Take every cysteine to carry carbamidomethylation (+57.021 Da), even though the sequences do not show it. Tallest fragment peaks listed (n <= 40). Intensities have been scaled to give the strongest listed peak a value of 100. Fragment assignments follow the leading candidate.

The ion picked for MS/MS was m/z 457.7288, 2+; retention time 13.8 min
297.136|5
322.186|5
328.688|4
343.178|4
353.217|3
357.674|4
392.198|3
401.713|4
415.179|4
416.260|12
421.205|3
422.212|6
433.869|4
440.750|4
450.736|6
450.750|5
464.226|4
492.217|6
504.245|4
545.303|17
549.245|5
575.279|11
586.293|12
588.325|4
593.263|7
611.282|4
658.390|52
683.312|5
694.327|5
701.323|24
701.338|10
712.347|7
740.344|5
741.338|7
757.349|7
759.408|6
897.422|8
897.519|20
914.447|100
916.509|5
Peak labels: 322.186: y2 +FR, 586.293: y4 +YT, 701.323: y5 +D, 492.217: b4, 593.263: b5 +T, 297.136: b5(2+), 740.344: b6 +F, 683.312: y5-H2O, 464.226: a4, 914.447: prec
Sequence: GRDYTFR
How sure: 98%
Mods: none | Calculated mass: 913.4406 Da | Mass error: +2.7 ppm | Share of listed intensity explained: 42% | Bonds covered: 5 of 6 | Protein: M61 glycyl aminopeptidase (CCNA_02622, A0A0H3CCL1) | Position in protein: 209-215

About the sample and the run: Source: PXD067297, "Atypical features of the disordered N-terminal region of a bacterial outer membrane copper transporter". Source organism: Caulobacter vibrioides NA1000. Sample conditions: strain: NA1000; medium: PYE. The proteins had been digested by trypsin. The spectra were recorded on timsTOF Pro.